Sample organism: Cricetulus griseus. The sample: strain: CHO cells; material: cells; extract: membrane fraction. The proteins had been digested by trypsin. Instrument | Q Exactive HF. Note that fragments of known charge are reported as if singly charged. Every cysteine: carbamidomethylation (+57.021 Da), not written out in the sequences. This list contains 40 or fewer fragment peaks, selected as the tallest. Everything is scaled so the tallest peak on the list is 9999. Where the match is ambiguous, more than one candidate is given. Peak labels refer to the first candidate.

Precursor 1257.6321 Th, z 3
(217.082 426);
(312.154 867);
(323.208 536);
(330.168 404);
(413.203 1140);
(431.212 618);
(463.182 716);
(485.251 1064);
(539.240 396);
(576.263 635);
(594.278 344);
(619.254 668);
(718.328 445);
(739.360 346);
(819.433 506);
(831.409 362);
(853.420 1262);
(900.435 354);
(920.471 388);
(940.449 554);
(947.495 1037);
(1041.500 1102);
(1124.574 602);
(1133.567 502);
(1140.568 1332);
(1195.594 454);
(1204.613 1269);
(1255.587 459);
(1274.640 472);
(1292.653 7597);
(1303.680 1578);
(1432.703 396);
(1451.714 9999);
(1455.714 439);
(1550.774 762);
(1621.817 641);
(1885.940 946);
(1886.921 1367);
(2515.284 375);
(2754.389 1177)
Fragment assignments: 485.25 y3; 853.42 y7; 940.45 y8; 1041.50 y9; 1140.57 y10; 1255.59 y11; 1451.71 y13; 1550.77 y14; 1621.82 y15; 2754.39 y25; 1885.94 precursor++; 312.15 int. PVD; 323.21 int. PPK
Peptide matches:
  EASSTVSLLEPPKPAAQEQWAVPVDVTSPVGDFYR - 90%
Modified residues: none
Molecular formula: C170H260N42O55
Calculated monoisotopic mass: 3769.8839 Da
Bonds covered: 10 of 34
Neutral mass: 3769.874 Da